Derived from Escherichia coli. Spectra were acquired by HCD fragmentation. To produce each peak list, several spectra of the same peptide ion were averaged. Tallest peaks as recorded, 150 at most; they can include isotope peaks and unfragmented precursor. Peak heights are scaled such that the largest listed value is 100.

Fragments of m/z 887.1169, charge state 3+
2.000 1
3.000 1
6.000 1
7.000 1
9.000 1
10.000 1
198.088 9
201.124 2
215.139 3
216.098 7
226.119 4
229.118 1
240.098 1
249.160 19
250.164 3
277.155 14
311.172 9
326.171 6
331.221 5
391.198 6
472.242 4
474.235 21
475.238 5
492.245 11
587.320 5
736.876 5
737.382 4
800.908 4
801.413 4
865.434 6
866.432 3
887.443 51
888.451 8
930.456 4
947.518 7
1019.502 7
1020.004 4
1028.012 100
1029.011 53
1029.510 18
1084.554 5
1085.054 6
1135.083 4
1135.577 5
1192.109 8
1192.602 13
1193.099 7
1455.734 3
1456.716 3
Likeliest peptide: YINTIPVEEQPEYPGNLELERR
Estimated probability: 90%
Modifications: none | Molecular formula: C118H183N31O39 | Matched intensity: 66% | Bonds covered: 8 of 21 | Species: Escherichia coli
Peak labels: {"331.221": "y2", "736.876": "y12^2", "800.908": "y13^2", "865.434": "y14^2", "1028.012": "y17^2", "1084.554": "y18^2", "1135.083": "y19^2", "1192.109": "y20^2", "277.155": "b2", "391.198": "b3", "492.245": "b4", "1455.734": "y12-17", "1019.502": "y17-17^2", "474.235": "b4-18", "587.320": "b5-18", "249.160": "a2", "198.088": "internal NT-18", "201.124": "internal VE-28", "215.139": "internal TI", "216.098": "internal NT", "226.119": "internal QP", "229.118": "internal VE", "326.171": "internal PVE", "250.164": "a2 iso1", "475.238": "b4-18 iso1", "737.382": "y12^2 iso1", "801.413": "y13^2 iso1", "1020.004": "y17-17^2 iso1", "1085.054": "y18^2 iso1", "1135.577": "y19^2 iso1", "1192.602": "y20^2 iso1", "1193.099": "y20^2 iso2", "1456.716": "y12-17 iso1"}